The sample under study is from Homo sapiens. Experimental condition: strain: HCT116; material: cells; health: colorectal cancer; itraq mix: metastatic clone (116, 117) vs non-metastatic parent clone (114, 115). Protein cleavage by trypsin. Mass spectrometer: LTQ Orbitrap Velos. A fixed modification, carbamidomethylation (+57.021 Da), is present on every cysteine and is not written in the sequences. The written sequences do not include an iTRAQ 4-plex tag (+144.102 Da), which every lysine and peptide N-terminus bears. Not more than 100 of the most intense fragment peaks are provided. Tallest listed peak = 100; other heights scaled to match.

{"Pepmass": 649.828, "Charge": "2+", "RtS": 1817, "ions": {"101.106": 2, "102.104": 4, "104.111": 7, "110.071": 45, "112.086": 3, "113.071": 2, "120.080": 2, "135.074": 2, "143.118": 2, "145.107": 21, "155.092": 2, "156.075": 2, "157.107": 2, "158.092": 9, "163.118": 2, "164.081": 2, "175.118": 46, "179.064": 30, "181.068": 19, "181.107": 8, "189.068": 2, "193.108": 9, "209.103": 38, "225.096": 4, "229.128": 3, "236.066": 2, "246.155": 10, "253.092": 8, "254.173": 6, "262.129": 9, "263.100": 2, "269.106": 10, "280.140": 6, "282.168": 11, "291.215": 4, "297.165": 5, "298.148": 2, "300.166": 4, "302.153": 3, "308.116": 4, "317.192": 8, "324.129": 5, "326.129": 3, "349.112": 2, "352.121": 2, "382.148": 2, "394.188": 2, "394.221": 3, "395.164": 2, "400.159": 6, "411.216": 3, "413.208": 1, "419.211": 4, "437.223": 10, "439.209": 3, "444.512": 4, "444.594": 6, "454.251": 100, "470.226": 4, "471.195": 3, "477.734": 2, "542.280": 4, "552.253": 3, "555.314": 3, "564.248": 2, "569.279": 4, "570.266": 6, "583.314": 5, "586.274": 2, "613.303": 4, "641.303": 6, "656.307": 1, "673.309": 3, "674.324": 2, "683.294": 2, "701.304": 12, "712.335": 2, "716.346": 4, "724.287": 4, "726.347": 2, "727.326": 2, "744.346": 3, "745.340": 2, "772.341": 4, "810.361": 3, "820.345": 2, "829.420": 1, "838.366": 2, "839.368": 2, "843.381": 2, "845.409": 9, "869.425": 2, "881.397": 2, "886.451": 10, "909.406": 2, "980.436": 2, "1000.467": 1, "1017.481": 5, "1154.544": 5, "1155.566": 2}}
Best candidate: HMGLFDHAAR (99%)
Chemical formula: C54[13C]3H87N18[15N]O14S
Monoisotopic mass: 1297.6472 Da
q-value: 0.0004
From protein: Isocitrate dehydrogenase [NAD] subunit alpha, mitochondrial (IDH3A, P50213)
Location: 317-326
Protein's organism: Homo sapiens
Observed mass: 1297.641 Da
Matched peaks: 175.118 (y1), 246.155 (y2), 317.192 (y3), 454.251 (y4), 569.279 (y5), 716.346 (y6), 886.451 (y8), 1017.481 (y9), 282.168 (b1), 413.208 (b2), 470.226 (b3), 583.314 (b4), 845.409 (b6), 157.107 (y1-H2O), 158.092 (y1-NH3), 229.128 (y2-NH3), 300.166 (y3-NH3), 437.223 (y4-NH3), 552.253 (y5-NH3), 869.425 (y8-NH3), 1000.467 (y9-NH3), 254.173 (a1), 555.314 (a4), 181.107 (internal HA-CO), 189.068 (internal MG), 209.103 (internal HA), 225.096 (internal DH-CO), 253.092 (internal DH), 263.100 (internal FD), 280.140 (internal HAA), 302.153 (internal MGL), 324.129 (internal DHA), 395.164 (internal DHAA), 400.159 (internal FDH), 471.195 (internal FDHA), 110.071 (imm(H)), 112.086 (imm(R-NH3)), 120.080 (imm(F)), 145.107 (tag ion)